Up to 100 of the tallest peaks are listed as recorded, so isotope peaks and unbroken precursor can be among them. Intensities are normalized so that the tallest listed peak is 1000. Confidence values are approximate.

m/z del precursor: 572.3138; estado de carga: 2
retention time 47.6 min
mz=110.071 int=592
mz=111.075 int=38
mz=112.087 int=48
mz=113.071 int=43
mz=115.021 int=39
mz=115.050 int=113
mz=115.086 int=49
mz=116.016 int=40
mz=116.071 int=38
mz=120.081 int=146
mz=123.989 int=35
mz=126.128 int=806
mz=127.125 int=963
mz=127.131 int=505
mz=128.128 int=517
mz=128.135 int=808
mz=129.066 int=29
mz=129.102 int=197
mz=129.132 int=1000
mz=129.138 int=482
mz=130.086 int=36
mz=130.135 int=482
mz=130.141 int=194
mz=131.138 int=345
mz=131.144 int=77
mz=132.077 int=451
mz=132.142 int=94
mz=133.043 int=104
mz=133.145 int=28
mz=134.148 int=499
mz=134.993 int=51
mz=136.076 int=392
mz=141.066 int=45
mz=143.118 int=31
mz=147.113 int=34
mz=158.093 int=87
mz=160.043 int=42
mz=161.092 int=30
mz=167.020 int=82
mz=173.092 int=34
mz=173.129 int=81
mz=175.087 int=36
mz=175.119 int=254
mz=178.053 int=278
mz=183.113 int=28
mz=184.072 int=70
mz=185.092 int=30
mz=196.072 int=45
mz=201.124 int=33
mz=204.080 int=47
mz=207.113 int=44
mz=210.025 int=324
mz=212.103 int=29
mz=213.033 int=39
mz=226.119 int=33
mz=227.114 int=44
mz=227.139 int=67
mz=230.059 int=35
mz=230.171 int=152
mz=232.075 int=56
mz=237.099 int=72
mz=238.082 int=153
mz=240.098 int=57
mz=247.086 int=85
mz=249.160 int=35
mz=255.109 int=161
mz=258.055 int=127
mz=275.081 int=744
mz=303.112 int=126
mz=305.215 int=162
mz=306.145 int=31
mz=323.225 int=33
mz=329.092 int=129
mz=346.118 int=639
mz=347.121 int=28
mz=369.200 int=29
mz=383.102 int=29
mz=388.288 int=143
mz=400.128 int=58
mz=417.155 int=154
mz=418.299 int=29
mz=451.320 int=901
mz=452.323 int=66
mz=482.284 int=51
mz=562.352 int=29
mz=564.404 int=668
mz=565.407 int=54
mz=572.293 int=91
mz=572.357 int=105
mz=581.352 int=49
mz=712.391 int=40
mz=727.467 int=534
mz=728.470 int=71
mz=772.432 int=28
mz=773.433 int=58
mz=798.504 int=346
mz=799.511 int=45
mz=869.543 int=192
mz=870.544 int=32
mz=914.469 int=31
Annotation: 126.128 = tag reporter; 127.125 = tag reporter; 127.131 = tag reporter; 128.128 = tag reporter; 128.135 = tag reporter; 129.132 = tag reporter; 129.138 = tag reporter; 130.135 = tag reporter; 130.141 = tag reporter; 131.138 = tag reporter; 131.144 = tag reporter; 132.142 = tag reporter; 133.043 = imm C(cam); 133.145 = tag reporter; 134.148 = tag reporter; 136.076 = imm Y; 204.080 = C(cam)A-CO internal; 232.075 = C(cam)A internal; 247.086 = a2; 258.055 = b2-NH3; 275.081 = b2; 303.112 = C(cam)AA internal; 305.215 = tag ion; 306.145 = AAY internal; 329.092 = b3-NH3; 346.118 = b3; 347.121 = b3 iso1; 400.128 = b4-NH3; 417.155 = b4; 451.320 = y1; 452.323 = y1 iso1; 564.404 = y2; 565.407 = y2 iso1; 727.467 = y3; 728.470 = y3 iso1; 798.504 = y4; 799.511 = y4 iso1; 869.543 = y5; 870.544 = y5 iso1
Candidates:
#1 NC(cam)AAYLK(tmtpro) [0.98]
Modifications: carbamidomethylation on C2 and a TMTpro tag on K7; Formula: C44[13C]7H83N11[15N]2O14S; Precursor error: +4.5 ppm; Matched intensity: 71%; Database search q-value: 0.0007

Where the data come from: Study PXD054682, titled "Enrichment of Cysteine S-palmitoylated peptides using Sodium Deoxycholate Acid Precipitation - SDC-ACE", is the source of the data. The study covers Acyrthosiphon pisum and Mus musculus. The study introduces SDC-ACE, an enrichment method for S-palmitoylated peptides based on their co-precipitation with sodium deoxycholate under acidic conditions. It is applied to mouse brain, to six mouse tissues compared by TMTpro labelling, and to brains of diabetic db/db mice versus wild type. Sample details: material: tissue membrane protein fraction (pooled TMT mix of six tissues); tmt channels: kidney, heart, brain, liver, brown adipose tissue, white adipose tissue (2 replicates each), tissue mixture; extract: SDC-ACE enriched de-palmitoylated peptides; method: TMTpro labelling, high pH RP fractionation, Orbitrap Exploris 480, HCD; fraction: high pH fraction 05. Protein cleavage by trypsin. Fragmentation technique: HCD.